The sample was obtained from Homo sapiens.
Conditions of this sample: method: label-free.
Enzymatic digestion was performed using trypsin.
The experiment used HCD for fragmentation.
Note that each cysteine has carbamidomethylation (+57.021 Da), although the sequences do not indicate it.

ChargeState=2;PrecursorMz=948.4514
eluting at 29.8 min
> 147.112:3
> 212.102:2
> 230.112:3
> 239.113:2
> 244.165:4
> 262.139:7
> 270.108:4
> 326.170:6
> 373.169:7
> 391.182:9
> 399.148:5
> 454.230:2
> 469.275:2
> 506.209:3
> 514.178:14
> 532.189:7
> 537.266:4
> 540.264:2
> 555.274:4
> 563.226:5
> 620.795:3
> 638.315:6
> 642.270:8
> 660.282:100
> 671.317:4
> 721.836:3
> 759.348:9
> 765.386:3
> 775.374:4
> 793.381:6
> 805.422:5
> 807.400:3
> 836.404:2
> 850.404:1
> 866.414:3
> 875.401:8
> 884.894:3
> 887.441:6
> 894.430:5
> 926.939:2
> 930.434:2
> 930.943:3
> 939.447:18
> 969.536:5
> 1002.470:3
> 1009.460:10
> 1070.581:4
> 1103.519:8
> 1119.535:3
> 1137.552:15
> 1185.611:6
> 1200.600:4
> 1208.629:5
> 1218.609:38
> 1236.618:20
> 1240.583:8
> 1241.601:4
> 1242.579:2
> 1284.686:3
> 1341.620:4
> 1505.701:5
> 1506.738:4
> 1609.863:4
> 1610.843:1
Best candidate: [Gln->pyro-Glu]-QLTQTTHTDKVPGDEDK
Confidence: high
Mods: cyclisation to pyroglutamate on the N-terminus
Molecular formula: C79H126N22O32
Precursor error: -1.4 ppm
Protein: Proliferation marker protein Ki-67 (MKI67, P46013)
Location: 2139-2155
Precursor neutral mass: 1894.888 Da
Order not fixed by the main ion series: Q1-L2
Peak identities:
- y1, 147.11
- int TQ-H2O, 212.10
- int TQ, 230.11
- int TH, 239.11
- y2, 262.14
- int PGD, 270.11
- b3, 326.17
- y3-H2O, 373.17
- y3, 391.18
- int PGDE, 399.15
- b4, 454.23
- y4, 506.21
- int PGDED, 514.18
- b5-H2O, 537.27
- b5, 555.27
- y5, 563.23
- y11 2+, 620.80
- b6-H2O, 638.32
- y6-H2O, 642.27
- y6, 660.28
- y12 2+, 671.32
- y13 2+, 721.84
- y7, 759.35
- a7, 765.39
- b7-H2O, 775.37
- b7, 793.38
- y15 2+, 836.40
- b16 2+, 875.40
- y8, 887.44
- b8, 894.43
- precursor-H2O 2+, 939.45
- y9, 1002.47
- b9, 1009.46
- y10, 1103.52
- b10-H2O, 1119.54
- b10, 1137.55
- a11, 1208.63
- b11-H2O, 1218.61
- b11, 1236.62
- y11, 1240.58
- y12, 1341.62
- b14, 1505.70